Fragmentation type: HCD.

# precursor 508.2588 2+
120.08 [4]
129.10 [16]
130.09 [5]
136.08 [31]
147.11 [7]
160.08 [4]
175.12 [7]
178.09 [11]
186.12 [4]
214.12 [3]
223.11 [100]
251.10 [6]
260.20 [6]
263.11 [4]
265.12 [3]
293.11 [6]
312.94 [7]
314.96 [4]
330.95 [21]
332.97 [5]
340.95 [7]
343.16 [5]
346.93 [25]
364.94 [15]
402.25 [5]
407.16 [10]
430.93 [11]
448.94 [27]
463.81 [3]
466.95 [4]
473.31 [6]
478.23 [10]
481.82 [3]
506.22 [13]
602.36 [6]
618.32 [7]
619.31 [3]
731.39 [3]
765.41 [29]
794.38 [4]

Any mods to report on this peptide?
No modification to report.

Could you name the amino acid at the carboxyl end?
Residue: lysine (K).

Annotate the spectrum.
- 223.11: a2
- 136.08: Y immonium
- 765.41: y6
- 129.10: y1-H2O
- 506.22: int(YENV)
- 407.16: int(YEN)
- 147.11: y1
- 602.36: y5
- 260.20: y2
- 293.11: int(YE)
- 251.10: b2
- 473.31: y4
- 343.16: int(ENV)
- 130.09: y1-NH3
- 186.12: int(NV-CO)
- 265.12: int(YE-CO)
- 214.12: int(NV)

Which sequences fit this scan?
1) SYYENVIK	99%